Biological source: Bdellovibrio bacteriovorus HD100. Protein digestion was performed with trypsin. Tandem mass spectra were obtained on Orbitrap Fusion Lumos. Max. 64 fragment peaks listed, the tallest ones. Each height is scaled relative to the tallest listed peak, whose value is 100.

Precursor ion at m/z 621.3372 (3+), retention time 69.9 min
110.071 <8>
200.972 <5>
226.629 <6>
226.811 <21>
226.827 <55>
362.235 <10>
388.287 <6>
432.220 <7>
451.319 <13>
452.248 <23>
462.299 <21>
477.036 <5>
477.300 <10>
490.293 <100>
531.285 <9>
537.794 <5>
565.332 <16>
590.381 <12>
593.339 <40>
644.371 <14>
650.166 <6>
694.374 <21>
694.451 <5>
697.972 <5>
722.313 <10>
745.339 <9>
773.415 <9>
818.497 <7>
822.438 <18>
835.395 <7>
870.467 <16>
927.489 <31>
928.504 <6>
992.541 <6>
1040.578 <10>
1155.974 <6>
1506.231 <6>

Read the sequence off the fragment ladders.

Precursor neutral mass is 1860.990 Da (m/z 621.3372, charge state 3+).

In the y series, reading runs from the C-terminus and begins at water plus a proton (19.018):
y? 432.220: +413.202 = a stretch of undetermined residues
y? 531.285: +99.065 = V
y? 644.371: +113.086 = L/I
y? 773.415: +129.044 = E
y? 870.467: +97.052 = P
y? 927.489: +57.022 = G
y? 1040.578: +113.089 = L/I
Interval from the last y ion to the full peptide (MH+): 821.42 = a stretch of undetermined residues

We read the b series from the N-terminus, starting from a proton (1.007):
b1 452.248: +451.241 = M(+15.99) with the terminal +304.21
b2 565.332: +113.084 = L/I
b3 694.374: +129.042 = E
b4 822.438: +128.064 = Q
b6 992.541: +170.103 = possibly A + V, or G + L/I

These steps get as far as [+304.2071]-M[+15.9949]LEQLGPELV<413.202>, leaving the gaps open. I and L are not distinguished.

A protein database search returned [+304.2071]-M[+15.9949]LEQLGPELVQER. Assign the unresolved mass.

QER weighs 413.202, for the gap of 413.202.
The whole peptide comes to 1860.994 Da, against 1860.990 measured.

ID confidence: 85%
Runners-up: [+304.2071]-M[+15.9949]IEQLGPELVQER | 15%
Fragment ions under the best match: y3 = 432.220 | b1 = 452.248 | y4 = 531.285 | b2 = 565.332 | y5 = 644.371 | b3 = 694.374 | y6 = 773.415 | b4 = 822.438 | y7 = 870.467 | y8 = 927.489 | b6 = 992.541 | y9 = 1040.578